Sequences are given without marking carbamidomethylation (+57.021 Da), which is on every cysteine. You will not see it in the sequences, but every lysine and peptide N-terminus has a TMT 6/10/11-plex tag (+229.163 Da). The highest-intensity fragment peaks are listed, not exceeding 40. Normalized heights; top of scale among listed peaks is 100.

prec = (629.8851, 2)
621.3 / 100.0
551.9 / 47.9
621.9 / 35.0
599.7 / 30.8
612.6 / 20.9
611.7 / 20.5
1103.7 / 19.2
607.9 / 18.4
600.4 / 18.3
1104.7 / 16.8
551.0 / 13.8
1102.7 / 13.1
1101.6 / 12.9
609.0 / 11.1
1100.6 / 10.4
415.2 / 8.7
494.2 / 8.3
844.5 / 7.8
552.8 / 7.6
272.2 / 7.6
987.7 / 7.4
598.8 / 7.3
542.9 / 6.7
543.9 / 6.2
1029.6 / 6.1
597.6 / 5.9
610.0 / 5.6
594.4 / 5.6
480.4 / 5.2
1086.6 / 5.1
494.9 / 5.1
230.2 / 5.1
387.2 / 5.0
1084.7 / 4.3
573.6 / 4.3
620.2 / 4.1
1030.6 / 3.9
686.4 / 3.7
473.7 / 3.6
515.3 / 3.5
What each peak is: 272.2 (y2), 686.4 (y4), 844.5 (y6), 415.2 (b2), 573.6 (b4), 987.7 (b6), 494.2 (b6²⁺), 1084.7 (b7), 387.2 (a2), 621.3 (prec-H2O²⁺)
What it could be:
#1 GQGTGKPR (confidence 90%)
Molecular formula: C48[13C]8H97N15[15N]2O15
Calculated monoisotopic mass: 1257.7559 Da
Precursor mass error: -0.2 ppm
Share of listed intensity explained: 29%
Bonds covered: 4 of 7
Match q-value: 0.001
Protein match: NADPH:adrenodoxin oxidoreductase, mitochondrial (FDXR, P22570)
Taxon: Homo sapiens
Measured neutral mass: 1257.756 Da
Stretches of unproven order: G1-Q2, G3-T4, G5-K6

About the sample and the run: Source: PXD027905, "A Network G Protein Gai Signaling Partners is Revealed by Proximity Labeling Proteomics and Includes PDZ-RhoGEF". Sample species: Homo sapiens. Enzyme: trypsin. Fragmentation was carried out by CID, with Orbitrap Fusion as the instrument. Low-resolution MS/MS; allow 0.5 m/z on fragment masses.